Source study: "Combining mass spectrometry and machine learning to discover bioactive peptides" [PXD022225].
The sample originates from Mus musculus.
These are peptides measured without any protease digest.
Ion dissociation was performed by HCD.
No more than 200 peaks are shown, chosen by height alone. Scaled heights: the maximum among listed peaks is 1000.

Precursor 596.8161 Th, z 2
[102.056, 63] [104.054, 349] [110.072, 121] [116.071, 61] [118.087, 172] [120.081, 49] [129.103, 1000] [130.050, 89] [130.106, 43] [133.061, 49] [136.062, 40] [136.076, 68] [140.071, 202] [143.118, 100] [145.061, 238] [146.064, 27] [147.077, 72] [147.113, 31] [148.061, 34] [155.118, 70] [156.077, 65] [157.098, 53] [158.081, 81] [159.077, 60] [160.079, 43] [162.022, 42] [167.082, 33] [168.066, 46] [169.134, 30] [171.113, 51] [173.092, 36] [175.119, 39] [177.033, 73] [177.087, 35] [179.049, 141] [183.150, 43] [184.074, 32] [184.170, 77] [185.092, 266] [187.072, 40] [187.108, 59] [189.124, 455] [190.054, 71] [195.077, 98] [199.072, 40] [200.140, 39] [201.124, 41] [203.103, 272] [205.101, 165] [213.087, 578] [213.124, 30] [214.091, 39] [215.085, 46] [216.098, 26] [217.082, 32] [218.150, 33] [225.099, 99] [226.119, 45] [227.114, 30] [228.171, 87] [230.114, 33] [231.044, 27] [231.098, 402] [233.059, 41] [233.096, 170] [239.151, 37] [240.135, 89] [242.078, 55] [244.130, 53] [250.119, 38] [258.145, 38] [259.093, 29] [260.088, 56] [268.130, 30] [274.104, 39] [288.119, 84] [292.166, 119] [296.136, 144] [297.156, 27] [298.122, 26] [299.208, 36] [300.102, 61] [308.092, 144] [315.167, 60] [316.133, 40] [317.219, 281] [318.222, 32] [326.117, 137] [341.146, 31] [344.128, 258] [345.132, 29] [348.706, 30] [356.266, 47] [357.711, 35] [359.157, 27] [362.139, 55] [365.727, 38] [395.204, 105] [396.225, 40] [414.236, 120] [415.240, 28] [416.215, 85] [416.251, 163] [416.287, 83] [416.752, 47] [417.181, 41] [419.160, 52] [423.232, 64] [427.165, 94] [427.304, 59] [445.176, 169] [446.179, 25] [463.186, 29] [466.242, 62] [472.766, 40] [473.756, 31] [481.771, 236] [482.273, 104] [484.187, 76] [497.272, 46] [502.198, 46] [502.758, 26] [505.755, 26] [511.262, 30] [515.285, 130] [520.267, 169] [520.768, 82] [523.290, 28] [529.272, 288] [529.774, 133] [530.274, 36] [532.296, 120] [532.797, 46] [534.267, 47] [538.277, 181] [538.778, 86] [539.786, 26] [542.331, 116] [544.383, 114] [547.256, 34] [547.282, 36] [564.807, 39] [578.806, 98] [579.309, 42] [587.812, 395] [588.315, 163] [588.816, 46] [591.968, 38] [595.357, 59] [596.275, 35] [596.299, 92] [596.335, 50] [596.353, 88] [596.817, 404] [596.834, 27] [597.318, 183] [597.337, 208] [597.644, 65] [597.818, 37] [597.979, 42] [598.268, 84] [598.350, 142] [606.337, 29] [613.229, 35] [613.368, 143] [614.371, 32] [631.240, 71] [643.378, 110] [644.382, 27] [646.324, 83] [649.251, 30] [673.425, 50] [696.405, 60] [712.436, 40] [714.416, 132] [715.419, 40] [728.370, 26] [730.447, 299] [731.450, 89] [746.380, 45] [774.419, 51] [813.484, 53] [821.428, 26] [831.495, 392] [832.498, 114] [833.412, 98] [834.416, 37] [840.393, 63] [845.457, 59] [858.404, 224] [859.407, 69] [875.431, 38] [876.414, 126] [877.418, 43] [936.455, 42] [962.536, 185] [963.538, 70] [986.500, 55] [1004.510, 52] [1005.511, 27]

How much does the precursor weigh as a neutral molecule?
Subtract 1.00728 from the m/z and multiply the result by 2: 1191.618 Da.

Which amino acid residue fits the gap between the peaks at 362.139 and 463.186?
With a residue mass of 101.048, threonine (T) matches the gap of 101.047.

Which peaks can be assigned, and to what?
118.087 y1, 189.124 y2, 317.219 y3, 416.287 y4, 544.383 y5, 673.425 y6, 730.447 y7, 365.727 y7^2, 831.495 y8, 416.251 y8^2, 962.536 y9, 481.771 y9^2, 532.296 y10^2, 231.098 b2, 362.139 b3, 463.186 b4, 649.251 b6, 876.414 b8, 1004.510 b9, 502.758 b9^2, 538.277 b10^2, 171.113 y2-H2O, 299.208 y3-H2O, 712.436 y7-H2O, 813.484 y8-H2O, 472.766 y9-H2O^2, 523.290 y10-H2O^2, 213.087 b2-H2O, 344.128 b3-H2O, 445.176 b4-H2O, 502.198 b5-H2O, 631.240 b6-H2O, 858.404 b8-H2O, 986.500 b9-H2O, 529.272 b10-H2O^2, 102.056 a1, 203.103 a2, 587.812 parent-H2O^2, 596.817 parent^2, 159.077 int TG, 187.072 int GE, 200.140 int KA, 205.101 int TM-CO, 215.085 int TM-H2O, 228.171 int KV, 233.096 int TM, 240.135 int EK-H2O, 258.145 int EK, 288.119 int TGE, 297.156 int GEK-H2O, 315.167 int GEK, 356.266 int KVK, 414.236 int GEKV, 416.215 int TGEK, 419.160 int MTGE, 427.304 int KVKA, 104.054 M immonium, 214.091 b2-H2O+i, 318.222 y3+i, 345.132 b3-H2O+i, 415.240 int GEKV+i, 416.752 y8^2+i, 446.179 b4-H2O+i, 482.273 y9^2+i, 529.774 b10-H2O^2+i, 530.274 b10-H2O^2+2i, 532.797 y10^2+i, 538.778 b10^2+i, 588.315 parent-H2O^2+i, 588.816 parent-H2O^2+2i, 597.318 parent^2+i, 597.818 parent^2+2i, 731.450 y7+i, 832.498 y8+i, 859.407 b8-H2O+i, 877.418 b8+i, 963.538 y9+i, 1005.511 b9+i

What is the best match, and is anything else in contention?
ETMTGEKVKAV - 0.99

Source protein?
Fatty acid-binding protein, liver (Fabp1, P12710), residues 72 to 82.